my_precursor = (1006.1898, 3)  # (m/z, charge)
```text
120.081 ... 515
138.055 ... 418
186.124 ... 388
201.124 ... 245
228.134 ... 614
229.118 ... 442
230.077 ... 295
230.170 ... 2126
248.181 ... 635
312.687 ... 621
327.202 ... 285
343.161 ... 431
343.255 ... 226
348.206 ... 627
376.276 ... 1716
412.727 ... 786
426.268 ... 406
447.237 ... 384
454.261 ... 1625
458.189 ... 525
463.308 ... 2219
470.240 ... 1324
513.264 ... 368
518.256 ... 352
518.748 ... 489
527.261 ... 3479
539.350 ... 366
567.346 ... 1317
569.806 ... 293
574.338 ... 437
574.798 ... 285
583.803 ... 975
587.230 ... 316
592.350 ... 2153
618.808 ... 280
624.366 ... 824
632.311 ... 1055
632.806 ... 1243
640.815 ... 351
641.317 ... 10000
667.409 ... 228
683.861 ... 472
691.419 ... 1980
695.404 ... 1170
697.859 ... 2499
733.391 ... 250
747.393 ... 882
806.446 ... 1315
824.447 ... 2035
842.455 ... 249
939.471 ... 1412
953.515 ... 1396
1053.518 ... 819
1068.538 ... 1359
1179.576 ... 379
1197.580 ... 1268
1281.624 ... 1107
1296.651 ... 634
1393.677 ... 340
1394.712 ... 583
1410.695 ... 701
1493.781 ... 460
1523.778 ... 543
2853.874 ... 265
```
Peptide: (tmt)-SHLGAEN(deam)NIDLVLNVEDFDVESK(tmt)
Confidence: very high, 99%
Mods: a TMT 6/10/11-plex tag on the N-terminus, deamidation on N7 and a TMT 6/10/11-plex tag on K23
Chemical formula: C126[13C]8H212N30[15N]2O46
Mass error: +1.1 ppm
Matched intensity: 92%
Bonds covered: 21 of 22
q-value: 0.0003
Species: Homo sapiens
Order not fixed by the main ion series: S1-H2
Fragment ions: 376.276 = y1, 463.308 = y2, 592.350 = y3, 691.419 = y4, 806.446 = y5, 953.515 = y6, 1068.538 = y7, 1197.580 = y8, 1296.651 = y9, 1410.695 = y10, 1523.778 = y11, 454.261 = b2, 567.346 = b3, 624.366 = b4, 312.687 = b4²⁺, 695.404 = b5, 348.206 = b5²⁺, 824.447 = b6, 412.727 = b6²⁺, 939.471 = b7, 470.240 = b7²⁺, 1053.518 = b8, 527.261 = b8²⁺, 583.803 = b9²⁺, 1281.624 = b10, 641.317 = b10²⁺, 1394.712 = b11, 697.859 = b11²⁺, 1493.781 = b12, 747.393 = b12²⁺, 574.338 = y3-H2O, 1179.576 = y8-H2O, 1393.677 = y10-NH3, 518.256 = b8-H2O²⁺, 518.748 = b8-NH3²⁺, 574.798 = b9-H2O²⁺, 632.311 = b10-H2O²⁺, 632.806 = b10-NH3²⁺, 426.268 = a2, 539.350 = a3, 667.409 = a5, 201.124 = int ID-CO, 228.134 = int NI, 229.118 = int ID, 230.077 = int N(deam)N, 327.202 = int VLN, 343.161 = int N(deam)NI, 458.189 = int N(deam)NID, 120.081 = immonium F, 230.170 = tag ion

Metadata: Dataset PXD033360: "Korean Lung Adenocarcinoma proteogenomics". Sample source (organism): Homo sapiens. Sample conditions: material: lung tissue; clinical group: never-smoker lung adenocarcinoma without EGFR or ALK alteration; extract: tryptic peptides, high-pH reversed-phase fraction, global proteome; fraction: 21. The proteins had been digested by trypsin. Spectra were recorded on Q Exactive using HCD fragmentation.